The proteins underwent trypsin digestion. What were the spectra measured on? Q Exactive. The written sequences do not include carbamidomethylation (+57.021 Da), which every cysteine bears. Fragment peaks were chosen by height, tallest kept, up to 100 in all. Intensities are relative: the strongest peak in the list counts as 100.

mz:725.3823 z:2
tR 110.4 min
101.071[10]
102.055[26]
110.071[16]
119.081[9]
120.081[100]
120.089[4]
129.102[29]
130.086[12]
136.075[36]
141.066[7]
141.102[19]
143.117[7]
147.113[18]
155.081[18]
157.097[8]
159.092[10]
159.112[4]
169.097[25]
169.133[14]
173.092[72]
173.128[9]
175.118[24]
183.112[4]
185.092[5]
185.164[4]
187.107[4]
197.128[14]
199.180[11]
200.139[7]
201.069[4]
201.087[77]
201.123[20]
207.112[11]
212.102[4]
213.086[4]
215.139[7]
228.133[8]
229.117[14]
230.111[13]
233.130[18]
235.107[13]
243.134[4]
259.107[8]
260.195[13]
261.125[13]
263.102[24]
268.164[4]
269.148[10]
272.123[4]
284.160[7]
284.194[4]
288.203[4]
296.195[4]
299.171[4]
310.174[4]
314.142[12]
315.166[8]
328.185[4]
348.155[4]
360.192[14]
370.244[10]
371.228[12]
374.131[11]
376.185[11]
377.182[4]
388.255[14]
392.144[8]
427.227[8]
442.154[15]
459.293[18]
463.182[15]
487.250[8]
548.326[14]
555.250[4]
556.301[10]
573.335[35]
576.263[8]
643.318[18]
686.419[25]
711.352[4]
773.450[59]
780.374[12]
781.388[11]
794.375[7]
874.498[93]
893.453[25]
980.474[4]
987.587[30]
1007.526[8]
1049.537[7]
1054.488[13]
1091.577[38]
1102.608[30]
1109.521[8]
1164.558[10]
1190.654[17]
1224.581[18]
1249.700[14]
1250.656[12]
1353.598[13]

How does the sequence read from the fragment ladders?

Precursor m/z 725.3823, charge 2+, neutral mass 1448.750 Da.

y series, C-terminal residue first, counted from water plus a proton (19.018):
y1 147.113: +128.095 = K
y2 260.195: +113.082 = L/I
y3 388.255: +128.060 = Q
y4 459.293: +71.038 = A
y5 573.335: +114.042 = N
y6 686.419: +113.084 = L/I
y7 773.450: +87.031 = S
y8 874.498: +101.048 = T
y9 987.587: +113.089 = L/I
y10 1102.608: +115.021 = D
Going from the last y ion to the whole peptide (MH+): 347.15 = a gap (residues unknown)

Starting from a proton (1.007), the b series reads from the N-terminus:
b2 201.087: +200.080 = possibly A + E (order not shown)
b3 348.155: +147.068 = F
b4 463.182: +115.027 = D
b5 576.263: +113.081 = L/I

That gives <gap 200.080>FDLTSLNAQLK; these steps do not settle the rest. Any L could be I.

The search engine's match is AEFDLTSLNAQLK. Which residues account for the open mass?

200.080 Da is AE, whose residues add up to 200.080.
Total: 1448.751 Da calculated, 1448.750 Da from the precursor.

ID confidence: 0.99
What each peak is: y1 = 147.113 | y2 = 260.195 | y3 = 388.255 | y4 = 459.293 | y5 = 573.335 | y6 = 686.419 | y7 = 773.450 | y8 = 874.498 | y9 = 987.587 | y10 = 1102.608 | b2 = 201.087 | b3 = 348.155 | b4 = 463.182 | b5 = 576.263 | y1-H2O = 129.102 | y1-NH3 = 130.086 | y3-H2O = 370.244 | y3-NH3 = 371.228 | a2 = 173.092 | internal-SL-CO = 173.128 | internal-SL-H2O = 183.112 | internal-LT-H2O = 197.128 | internal-LN-CO = 200.139 | internal-SL = 201.123 | internal-LT = 215.139 | internal-LN = 228.133 | internal-DL = 229.117 | internal-FD-CO = 235.107 | internal-FD = 263.102 | internal-LNA = 299.171 | internal-SLN = 315.166 | internal-EFD-H2O = 374.131 | internal-FDL = 376.185 | internal-EFD = 392.144 | internal-LNAQ = 427.227 | immonium Q = 101.071 | immonium E = 102.055 | immonium F = 120.081